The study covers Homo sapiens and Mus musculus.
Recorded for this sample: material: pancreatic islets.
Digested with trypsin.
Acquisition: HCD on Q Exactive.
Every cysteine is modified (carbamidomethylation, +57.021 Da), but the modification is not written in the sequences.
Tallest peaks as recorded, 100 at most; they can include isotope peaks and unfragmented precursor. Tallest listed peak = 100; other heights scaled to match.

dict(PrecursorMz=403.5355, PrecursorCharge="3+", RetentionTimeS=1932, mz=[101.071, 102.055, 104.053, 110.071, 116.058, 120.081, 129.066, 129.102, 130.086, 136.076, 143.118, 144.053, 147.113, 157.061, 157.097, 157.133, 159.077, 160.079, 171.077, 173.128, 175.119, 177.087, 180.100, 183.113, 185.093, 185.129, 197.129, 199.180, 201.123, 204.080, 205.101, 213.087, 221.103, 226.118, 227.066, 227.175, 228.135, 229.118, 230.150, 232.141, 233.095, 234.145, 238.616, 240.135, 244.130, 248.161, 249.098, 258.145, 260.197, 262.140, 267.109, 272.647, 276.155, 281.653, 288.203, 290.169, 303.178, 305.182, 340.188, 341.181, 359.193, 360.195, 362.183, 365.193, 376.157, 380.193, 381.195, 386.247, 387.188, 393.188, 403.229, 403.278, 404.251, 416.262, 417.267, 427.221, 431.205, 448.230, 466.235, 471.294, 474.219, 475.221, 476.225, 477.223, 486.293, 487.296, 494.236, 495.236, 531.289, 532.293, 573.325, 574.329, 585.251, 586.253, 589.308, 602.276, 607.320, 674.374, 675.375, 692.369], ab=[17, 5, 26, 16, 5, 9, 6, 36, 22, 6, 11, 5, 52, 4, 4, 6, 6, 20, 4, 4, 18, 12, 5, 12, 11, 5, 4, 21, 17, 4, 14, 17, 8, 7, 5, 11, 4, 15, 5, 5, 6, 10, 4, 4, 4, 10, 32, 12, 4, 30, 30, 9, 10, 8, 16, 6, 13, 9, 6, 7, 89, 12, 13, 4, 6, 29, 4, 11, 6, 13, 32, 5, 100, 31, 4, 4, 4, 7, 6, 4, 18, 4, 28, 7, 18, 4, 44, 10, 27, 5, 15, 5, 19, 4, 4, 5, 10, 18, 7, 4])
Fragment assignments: y1 +K (147.113), y2 +D (262.140), y3 +P (359.193), y3^2 (180.100), y4 +D (474.219), y5 +Q (602.276), b2 +EH (267.109), b3 +L (380.193), b4 +N (494.236), b5 +I (607.320), y1-H2O (129.102), y1-NH3 (130.086), y2-H2O (244.130), y3-H2O (341.181), y5-NH3 (585.251), b2-H2O (249.098), b3-H2O (362.183), b4-H2O (476.225), b4-H2O^2 (238.616), b5-H2O (589.308), a1 (102.055), internal HLN (365.193), immonium Q (101.071), immonium H (110.071), y3 iso1 (360.195), b3 iso1 (381.195), y4 iso1 (475.221), b4 iso1 (495.236), y5-NH3 iso1 (586.253)
Potential peptides:
* EHLNIQDPDK, probability 0.99
PTMs: none | Formula: C51H81N15O19 | Calculated mass: 1207.5833 Da | Explained intensity: 42% | Backbone bonds with an ion: 8 of 9 | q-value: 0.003 | Protein match: Spermatogenesis-defective protein 39 homolog (VIPAS39, Q9H9C1) | Neutral mass: 1207.585 Da | Residues whose order the peaks leave open: E1-H2